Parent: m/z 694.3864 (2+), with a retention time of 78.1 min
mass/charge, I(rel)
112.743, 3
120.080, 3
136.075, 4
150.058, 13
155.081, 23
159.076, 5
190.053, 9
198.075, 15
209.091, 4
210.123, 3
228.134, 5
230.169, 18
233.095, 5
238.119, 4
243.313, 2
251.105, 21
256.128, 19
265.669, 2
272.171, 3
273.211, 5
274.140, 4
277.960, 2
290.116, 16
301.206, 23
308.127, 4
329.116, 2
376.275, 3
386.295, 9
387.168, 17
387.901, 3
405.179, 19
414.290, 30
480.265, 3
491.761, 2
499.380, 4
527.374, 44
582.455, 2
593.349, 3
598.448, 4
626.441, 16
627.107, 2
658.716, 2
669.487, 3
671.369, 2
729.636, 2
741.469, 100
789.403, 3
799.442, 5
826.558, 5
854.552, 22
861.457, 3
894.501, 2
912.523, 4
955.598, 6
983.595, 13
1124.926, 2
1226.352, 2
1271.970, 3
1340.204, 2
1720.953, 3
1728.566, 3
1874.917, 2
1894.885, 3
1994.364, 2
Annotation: {"y1": 150.058, "int(PG)": 155.081, "int(GT)": 159.076, "tag ion": 230.169, "y2-H2O": 233.095, "int(PGT-H2O)": 238.119, "y2": 251.105, "int(PGT)": 256.128, "a1": 273.211, "y3-H2O": 290.116, "b1": 301.206, "y3": 308.127, "a2": 386.295, "y4-H2O": 387.168, "y4": 405.179, "b2": 414.290, "a3": 499.380, "b3": 527.374, "a4": 598.448, "b4": 626.441, "b5": 741.469, "a6": 826.558, "b6": 854.552, "a7": 955.598, "b7": 983.595}
Proposed peptides:
#1 [+229.1629]-AILVDLEPGTM, confident, 99%
PTMs: a TMT 6/10/11-plex tag on the N-terminus | Calculated mass: 1386.7631 Da | Intensity explained: 78% | Backbone bonds with an ion: 10 of 10 | Neutral mass: 1386.758 Da | Specificity: one end was not made by the enzyme

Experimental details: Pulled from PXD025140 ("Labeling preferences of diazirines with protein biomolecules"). The sample was obtained from Homo sapiens. Sample details: strain: SK-N-SH; material: cells; extract: streptavidin enrichment of probe-labelled proteins, tryptic peptides; fraction: fraction 3. For digestion, trypsin was used. Spectra were recorded on Orbitrap Fusion using HCD fragmentation.